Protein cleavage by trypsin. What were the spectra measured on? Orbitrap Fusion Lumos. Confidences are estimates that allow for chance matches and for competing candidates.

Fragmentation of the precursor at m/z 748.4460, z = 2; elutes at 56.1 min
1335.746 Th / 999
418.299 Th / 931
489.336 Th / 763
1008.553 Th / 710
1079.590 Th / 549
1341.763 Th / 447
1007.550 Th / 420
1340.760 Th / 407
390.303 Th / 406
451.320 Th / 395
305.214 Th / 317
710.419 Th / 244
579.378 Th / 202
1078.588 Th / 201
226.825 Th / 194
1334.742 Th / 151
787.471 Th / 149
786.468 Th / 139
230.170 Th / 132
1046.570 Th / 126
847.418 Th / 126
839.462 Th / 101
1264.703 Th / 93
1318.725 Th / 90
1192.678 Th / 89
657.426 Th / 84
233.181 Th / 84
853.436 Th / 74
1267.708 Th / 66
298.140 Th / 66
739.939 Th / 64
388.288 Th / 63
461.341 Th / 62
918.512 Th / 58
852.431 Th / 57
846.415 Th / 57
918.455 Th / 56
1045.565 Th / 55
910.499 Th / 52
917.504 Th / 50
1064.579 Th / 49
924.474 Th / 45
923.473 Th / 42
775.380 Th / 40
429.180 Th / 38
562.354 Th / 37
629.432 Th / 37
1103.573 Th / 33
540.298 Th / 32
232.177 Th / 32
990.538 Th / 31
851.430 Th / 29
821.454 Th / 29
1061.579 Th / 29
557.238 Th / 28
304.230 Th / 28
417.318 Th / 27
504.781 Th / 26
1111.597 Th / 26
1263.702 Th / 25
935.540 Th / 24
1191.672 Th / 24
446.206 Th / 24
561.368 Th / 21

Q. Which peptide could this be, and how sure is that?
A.
* (tmtpro)-IAPAEMQK(tmtpro), probability 99%

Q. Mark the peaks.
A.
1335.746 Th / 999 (none)
418.299 Th / 931 (b1)
489.336 Th / 763 (b2)
1008.553 Th / 710 (none)
1079.590 Th / 549 (none)
1341.763 Th / 447 (none)
1007.550 Th / 420 (y6)
1340.760 Th / 407 (none)
390.303 Th / 406 (a1)
451.320 Th / 395 (y1)
305.214 Th / 317 (tag ion)
710.419 Th / 244 (y3)
579.378 Th / 202 (y2)
1078.588 Th / 201 (y7)
226.825 Th / 194 (none)
1334.742 Th / 151 (none)
787.471 Th / 149 (none)
786.468 Th / 139 (b5)
230.170 Th / 132 (none)
1046.570 Th / 126 (none)
847.418 Th / 126 (none)
839.462 Th / 101 (y4)
1264.703 Th / 93 (none)
1318.725 Th / 90 (none)
1192.678 Th / 89 (none)
657.426 Th / 84 (b4)
233.181 Th / 84 (none)
853.436 Th / 74 (none)
1267.708 Th / 66 (none)
298.140 Th / 66 (int(PAE))
739.939 Th / 64 (none)
388.288 Th / 63 (none)
461.341 Th / 62 (a2)
918.512 Th / 58 (b6 13C)
852.431 Th / 57 (none)
846.415 Th / 57 (none)
918.455 Th / 56 (none)
1045.565 Th / 55 (b7)
910.499 Th / 52 (y5)
917.504 Th / 50 (b6)
1064.579 Th / 49 (none)
924.474 Th / 45 (none)
923.473 Th / 42 (none)
775.380 Th / 40 (none)
429.180 Th / 38 (int(PAEM))
562.354 Th / 37 (y2-NH3)
629.432 Th / 37 (a4)
1103.573 Th / 33 (none)
540.298 Th / 32 (none)
232.177 Th / 32 (none)
990.538 Th / 31 (none)
851.430 Th / 29 (none)
821.454 Th / 29 (y4-H2O)
1061.579 Th / 29 (none)
557.238 Th / 28 (int(PAEMQ))
304.230 Th / 28 (none)
417.318 Th / 27 (none)
504.781 Th / 26 (none)
1111.597 Th / 26 (none)
1263.702 Th / 25 (none)
935.540 Th / 24 (none)
1191.672 Th / 24 (none)
446.206 Th / 24 (none)
561.368 Th / 21 (y2-H2O)